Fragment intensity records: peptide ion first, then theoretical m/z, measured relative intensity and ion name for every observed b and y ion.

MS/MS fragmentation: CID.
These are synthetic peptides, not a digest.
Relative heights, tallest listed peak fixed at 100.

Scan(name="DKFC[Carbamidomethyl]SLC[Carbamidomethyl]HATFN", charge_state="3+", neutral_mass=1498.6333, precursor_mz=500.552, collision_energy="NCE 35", productMz=np.array([196.10, 244.13, 276.12, 280.13, 295.14, 319.63, 375.16, 376.18, 381.18, 391.20, 431.70, 452.21, 456.19, 475.21, 524.72, 551.23, 555.23, 560.24, 589.27, 610.76, 628.76, 638.26, 684.30, 692.81, 749.30, 751.34, 862.39, 911.38, 949.42, 1048.43, 1109.45, 1119.47]), height=np.array([1, 3, 1, 11, 1, 1, 2, 5, 1, 1, 2, 3, 9, 4, 2, 3, 2, 5, 3, 44, 8, 4, 100, 1, 5, 1, 1, 1, 1, 1, 1, 1]), assignment=["b3(2+)", "b2", "b4(2+)", "y2", "y5(2+)", "b5(2+)", "y6(2+)", "b6(2+)", "y3", "b3", "y7(2+)", "y4", "b7(2+)", "y8(2+)", "b8(2+)", "b4", "y9(2+)", "b9(2+)", "y5", "b10(2+)", "y10(2+)", "b5", "b11(2+)", "y11(2+)", "y6", "b6", "y7", "b7", "y8", "b8", "y9", "b9"])

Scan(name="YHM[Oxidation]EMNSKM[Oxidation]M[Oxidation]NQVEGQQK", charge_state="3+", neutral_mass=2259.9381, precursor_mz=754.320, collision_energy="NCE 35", productMz=np.array([224.59, 275.17, 289.11, 301.13, 344.68, 354.63, 403.23, 448.16, 455.17, 460.25, 465.74, 519.21, 539.25, 577.21, 589.29, 592.73, 612.77, 666.25, 676.82, 688.36, 708.25, 720.33, 723.27, 777.36, 816.42, 822.29, 836.83, 901.35, 909.32, 930.46, 980.92, 993.89, 1037.42, 1049.44, 1077.50, 1224.53, 1331.49, 1352.63, 1439.66]), height=np.array([1, 14, 4, 44, 1, 1, 28, 6, 15, 16, 3, 1, 2, 19, 23, 3, 6, 6, 7, 22, 11, 12, 17, 6, 7, 8, 7, 11, 5, 73, 100, 4, 8, 3, 4, 2, 1, 1, 1]), assignment=["b3(2+)", "y2", "b4(2+)", "b2", "y6(2+)", "b5(2+)", "y3", "b3", "b7(2+)", "y4", "y8(2+)", "b8(2+)", "y9(2+)", "b4", "y5", "b9(2+)", "y10(2+)", "b10(2+)", "y11(2+)", "y6", "b5", "y12(2+)", "b11(2+)", "y13(2+)", "y7", "b6", "b13(2+)", "b14(2+)", "b7", "y8", "y16(2+)", "b16(2+)", "b8", "y17(2+)", "y9", "y10", "b10", "y11", "y12"])

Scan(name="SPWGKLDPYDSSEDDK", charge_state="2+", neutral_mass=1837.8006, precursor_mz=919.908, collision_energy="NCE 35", productMz=np.array([262.14, 371.17, 377.17, 428.19, 441.23, 506.21, 528.21, 556.29, 580.27, 593.24, 623.79, 642.27, 669.37, 680.27, 706.31, 731.83, 734.83, 784.40, 789.34, 795.30, 827.87, 846.85, 876.39, 881.45, 958.36, 1044.51, 1055.42, 1159.54, 1170.44, 1246.57, 1283.53, 1333.61, 1411.62, 1462.65, 1468.64, 1577.68, 1654.72, 1692.70]), height=np.array([2, 3, 1, 3, 1, 1, 1, 8, 1, 2, 1, 1, 12, 30, 3, 2, 13, 67, 3, 6, 41, 13, 13, 2, 2, 4, 100, 22, 23, 3, 21, 1, 4, 3, 13, 12, 2, 5]), assignment=["y2", "b3", "y3", "b4", "b8(2+)", "y4", "y9(2+)", "b5", "b10(2+)", "y5", "b11(2+)", "y11(2+)", "b6", "y6", "y12(2+)", "b13(2+)", "y13(2+)", "b7", "b14(2+)", "y7", "y14(2+)", "b15(2+)", "y15(2+)", "b8", "y8", "b9", "y9", "b10", "y10", "b11", "y11", "b12", "y12", "b13", "y13", "b14", "y14", "b15"])

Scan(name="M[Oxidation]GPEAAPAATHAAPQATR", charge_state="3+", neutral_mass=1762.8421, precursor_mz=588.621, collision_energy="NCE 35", productMz=np.array([174.11, 175.12, 205.06, 238.13, 276.17, 286.66, 302.12, 322.18, 347.20, 426.23, 431.16, 475.26, 476.75, 502.20, 512.27, 525.74, 547.79, 561.26, 572.32, 573.23, 596.32, 596.77, 631.83, 643.35, 645.30, 667.35, 709.33, 714.39, 731.87, 741.32, 744.85, 780.40, 795.37, 808.91, 812.36, 851.45, 913.41, 952.50, 1023.53, 1050.47, 1094.57, 1191.62, 1192.54, 1262.66, 1333.70]), height=np.array([1, 1, 4, 1, 1, 1, 1, 1, 1, 9, 6, 1, 4, 11, 4, 6, 4, 23, 19, 12, 48, 48, 90, 18, 1, 66, 1, 16, 17, 1, 1, 100, 1, 27, 1, 6, 2, 2, 1, 1, 1, 2, 1, 1, 1]), assignment=["y3(2+)", "y1", "b2", "y4(2+)", "y2", "y5(2+)", "b3", "y6(2+)", "y3", "y8(2+)", "b4", "y4", "y9(2+)", "b5", "y10(2+)", "b11(2+)", "y11(2+)", "b12(2+)", "y5", "b6", "y12(2+)", "b13(2+)", "y13(2+)", "y6", "b14(2+)", "y14(2+)", "b15(2+)", "y7", "y15(2+)", "b8", "b16(2+)", "y16(2+)", "b17(2+)", "y17(2+)", "b9", "y8", "b10", "y9", "y10", "b11", "y11", "y12", "b13", "y13", "y14"])

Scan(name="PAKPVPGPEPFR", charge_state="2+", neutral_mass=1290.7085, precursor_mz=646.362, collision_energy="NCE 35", productMz=np.array([297.19, 322.19, 324.20, 351.68, 394.24, 400.21, 419.24, 437.25, 449.74, 485.77, 493.31, 498.27, 548.28, 559.31, 562.32, 590.37, 597.84, 702.36, 744.44, 799.41, 873.48, 898.48, 970.54, 995.53, 1117.60, 1123.63, 1194.66]), height=np.array([13, 1, 1, 1, 1, 3, 6, 1, 1, 1, 16, 1, 1, 1, 32, 1, 4, 2, 1, 50, 5, 3, 1, 100, 1, 1, 1]), assignment=["b3", "y2", "b7(2+)", "y6(2+)", "b4", "y7(2+)", "y3", "b9(2+)", "y8(2+)", "b10(2+)", "b5", "y9(2+)", "y4", "b11(2+)", "y10(2+)", "b6", "y11(2+)", "y6", "b8", "y7", "b9", "y8", "b10", "y9", "b11", "y10", "y11"])

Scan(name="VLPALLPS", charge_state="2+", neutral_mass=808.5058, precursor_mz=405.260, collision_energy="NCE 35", productMz=np.array([203.10, 213.16, 310.21, 316.19, 429.27, 494.33, 597.36, 607.42]), height=np.array([58, 52, 9, 81, 1, 100, 94, 80]), assignment=["y2", "b2", "b3", "y3", "y4", "b5", "y6", "b6"])

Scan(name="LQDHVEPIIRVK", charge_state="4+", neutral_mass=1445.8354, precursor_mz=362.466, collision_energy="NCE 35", productMz=np.array([147.11, 210.15, 242.15, 242.51, 246.18, 247.62, 258.19, 285.52, 297.16, 314.73, 318.54, 357.18, 363.26, 364.23, 401.23, 402.57, 410.20, 427.78, 445.26, 466.75, 477.31, 494.24, 515.37, 523.29, 545.84, 593.30, 601.34, 603.35, 628.45, 650.87, 667.38, 722.35, 725.50, 819.40, 854.55, 932.48]), height=np.array([2, 1, 8, 8, 1, 3, 2, 1, 2, 1, 7, 1, 1, 1, 4, 100, 3, 3, 46, 2, 7, 6, 20, 1, 3, 2, 1, 1, 3, 1, 1, 1, 3, 1, 1, 1]), assignment=["y1", "y5(3+)", "b2", "y6(3+)", "y2", "b4(2+)", "y4(2+)", "y7(3+)", "b5(2+)", "y5(2+)", "y8(3+)", "b3", "y6(2+)", "y9(3+)", "b10(3+)", "y10(3+)", "b7(2+)", "y7(2+)", "y11(3+)", "b8(2+)", "y8(2+)", "b4", "y4", "b9(2+)", "y9(2+)", "b5", "b10(2+)", "y10(2+)", "y5", "b11(2+)", "y11(2+)", "b6", "y6", "b7", "y7", "b8"])

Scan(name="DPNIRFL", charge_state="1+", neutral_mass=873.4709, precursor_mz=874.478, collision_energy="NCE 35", productMz=np.array([279.17, 327.13, 435.27, 440.21, 548.36, 596.32, 662.40, 743.38, 759.45]), height=np.array([1, 1, 1, 1, 1, 1, 2, 4, 100]), assignment=["y2", "b3", "y3", "b4", "y4", "b5", "y5", "b6", "y6"])

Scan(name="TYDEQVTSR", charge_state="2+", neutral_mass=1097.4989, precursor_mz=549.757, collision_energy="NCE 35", productMz=np.array([175.12, 262.15, 265.12, 295.67, 360.19, 363.20, 380.15, 417.70, 462.27, 499.23, 509.19, 590.33, 637.25, 719.37, 736.31, 834.40, 837.36, 924.39, 997.46]), height=np.array([1, 8, 21, 1, 1, 27, 9, 1, 17, 5, 6, 15, 6, 18, 10, 100, 4, 1, 1]), assignment=["y1", "y2", "b2", "y5(2+)", "y6(2+)", "y3", "b3", "y7(2+)", "y4", "y8(2+)", "b4", "y5", "b5", "y6", "b6", "y7", "b7", "b8", "y8"])

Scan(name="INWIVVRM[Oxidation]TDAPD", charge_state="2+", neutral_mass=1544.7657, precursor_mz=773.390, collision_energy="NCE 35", productMz=np.array([228.13, 231.10, 302.13, 411.18, 414.21, 417.16, 441.27, 460.71, 510.24, 518.21, 527.30, 565.31, 626.37, 658.34, 665.24, 706.87, 725.43, 821.35, 881.54, 920.41, 1019.48, 1028.57, 1129.62, 1132.57, 1244.65, 1315.68, 1318.65]), height=np.array([1, 18, 6, 1, 6, 6, 1, 1, 7, 6, 8, 3, 8, 19, 5, 38, 24, 20, 8, 17, 11, 5, 9, 5, 16, 100, 5]), assignment=["b2", "y2", "y3", "y7(2+)", "b3", "y4", "b7(2+)", "y8(2+)", "y9(2+)", "y5", "b4", "b9(2+)", "b5", "b11(2+)", "y6", "b12(2+)", "b6", "y7", "b7", "y8", "y9", "b8", "b9", "y10", "b10", "b11", "y11"])

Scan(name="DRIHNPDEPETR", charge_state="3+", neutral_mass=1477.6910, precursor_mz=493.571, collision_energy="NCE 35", productMz=np.array([175.12, 193.11, 203.11, 251.63, 261.64, 272.14, 276.17, 316.16, 373.67, 385.22, 405.21, 479.22, 489.23, 502.26, 522.28, 537.75, 547.75, 602.27, 604.29, 631.30, 636.32, 652.80, 682.34, 733.37, 746.33, 843.38, 848.40, 957.43, 977.44, 1094.49]), height=np.array([4, 1, 1, 1, 24, 8, 75, 1, 1, 7, 8, 25, 1, 90, 89, 6, 2, 53, 3, 63, 100, 3, 3, 1, 18, 69, 4, 3, 11, 1]), assignment=["y1", "b3(2+)", "y3(2+)", "y4(2+)", "b4(2+)", "b2", "y2", "y5(2+)", "y6(2+)", "b3", "y3", "y8(2+)", "b8(2+)", "y4", "b4", "b9(2+)", "y9(2+)", "b10(2+)", "y10(2+)", "y5", "b5", "b11(2+)", "y11(2+)", "b6", "y6", "y7", "b7", "y8", "b8", "y9"])

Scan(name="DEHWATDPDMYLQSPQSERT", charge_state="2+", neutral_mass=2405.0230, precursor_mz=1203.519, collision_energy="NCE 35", productMz=np.array([382.14, 405.21, 492.24, 568.22, 620.30, 639.25, 670.32, 681.26, 717.35, 727.83, 740.30, 776.36, 804.38, 833.87, 845.35, 855.33, 884.40, 893.87, 932.44, 952.38, 1001.42, 1012.95, 1045.53, 1067.41, 1081.48, 1143.99, 1146.01, 1208.59, 1339.63, 1361.51, 1454.66, 1474.59, 1551.71, 1602.65, 1666.74, 1689.68, 1767.79, 1786.74, 1838.82, 1914.80]), height=np.array([5, 1, 1, 9, 1, 12, 1, 1, 15, 1, 7, 1, 19, 1, 1, 45, 1, 1, 9, 1, 1, 4, 12, 9, 17, 4, 13, 4, 20, 7, 2, 6, 100, 10, 11, 6, 13, 1, 12, 1]), assignment=["b3", "y3", "y4", "b4", "y5", "b5", "y11(2+)", "b11(2+)", "y6", "y12(2+)", "b6", "y13(2+)", "y7", "y14(2+)", "b14(2+)", "b7", "y15(2+)", "b15(2+)", "y8", "b8", "b17(2+)", "y17(2+)", "y9", "b9", "y18(2+)", "b19(2+)", "y19(2+)", "y10", "y11", "b11", "y12", "b12", "y13", "b13", "y14", "b14", "y15", "b15", "y16", "b16"])

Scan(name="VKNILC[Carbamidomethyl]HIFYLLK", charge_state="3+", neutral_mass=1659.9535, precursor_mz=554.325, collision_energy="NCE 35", productMz=np.array([187.14, 228.15, 228.17, 260.20, 268.68, 284.69, 342.21, 342.21, 373.28, 398.75, 433.24, 455.30, 467.28, 489.78, 536.34, 547.30, 563.32, 568.38, 603.84, 644.85, 660.38, 683.41, 701.39, 717.40, 728.41, 781.45, 796.50, 865.47, 933.56, 978.56, 1093.59, 1125.62, 1206.67, 1288.69, 1401.77, 1433.80]), height=np.array([1, 6, 6, 2, 1, 1, 2, 2, 2, 1, 6, 2, 4, 7, 21, 4, 1, 2, 7, 5, 9, 15, 11, 100, 2, 10, 7, 3, 5, 1, 3, 1, 2, 1, 1, 1]), assignment=["y3(2+)", "b4(2+)", "b2", "y2", "y4(2+)", "b5(2+)", "y5(2+)", "b3", "y3", "y6(2+)", "b7(2+)", "b4", "y7(2+)", "b8(2+)", "y4", "y8(2+)", "b9(2+)", "b5", "y9(2+)", "b10(2+)", "y10(2+)", "y5", "b11(2+)", "y11(2+)", "b6", "y12(2+)", "y6", "b7", "y7", "b8", "y8", "b9", "y9", "b10", "b11", "y11"])